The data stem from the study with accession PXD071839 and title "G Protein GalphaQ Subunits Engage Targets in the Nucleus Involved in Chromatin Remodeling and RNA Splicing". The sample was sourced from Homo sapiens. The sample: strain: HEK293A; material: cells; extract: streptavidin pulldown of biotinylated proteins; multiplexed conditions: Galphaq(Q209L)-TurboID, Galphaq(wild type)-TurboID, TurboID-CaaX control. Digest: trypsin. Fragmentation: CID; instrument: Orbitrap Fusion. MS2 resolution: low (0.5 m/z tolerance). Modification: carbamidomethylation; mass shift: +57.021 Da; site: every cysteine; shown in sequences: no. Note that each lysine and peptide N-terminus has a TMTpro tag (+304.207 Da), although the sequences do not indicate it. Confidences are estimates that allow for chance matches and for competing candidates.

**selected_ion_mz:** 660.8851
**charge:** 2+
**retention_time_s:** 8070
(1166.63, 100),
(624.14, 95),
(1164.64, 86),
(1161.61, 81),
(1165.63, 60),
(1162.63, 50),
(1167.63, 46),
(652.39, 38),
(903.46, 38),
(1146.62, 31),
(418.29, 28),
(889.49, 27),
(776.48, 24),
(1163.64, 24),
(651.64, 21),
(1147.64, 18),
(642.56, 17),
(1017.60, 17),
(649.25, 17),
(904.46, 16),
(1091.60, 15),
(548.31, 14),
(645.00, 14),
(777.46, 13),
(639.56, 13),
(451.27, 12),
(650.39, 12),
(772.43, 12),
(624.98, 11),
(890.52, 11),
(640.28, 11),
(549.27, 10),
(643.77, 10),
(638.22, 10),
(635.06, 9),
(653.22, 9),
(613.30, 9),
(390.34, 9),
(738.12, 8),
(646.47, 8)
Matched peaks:
772.43  y6
903.46  y7
418.29  b1
776.48  b4
889.49  b5
1017.60  b6
1146.62  b7
646.47  b3-NH3
390.34  a1
777.46  b4 13C
890.52  b5 13C
904.46  y7 13C
1147.64  b7 13C
Candidate: LMNLLQER
Confidence: almost certain
Molecular formula: C51[13C]7H102N14[15N]2O16S; Monoisotopic mass: 1319.7556 Da; Precursor mass error: +0.0 ppm; Explained intensity: 24%; Backbone bonds with an ion: 6 of 7; Protein: Cytospin-B (SPECC1, Q5M775); Position in protein: 443-450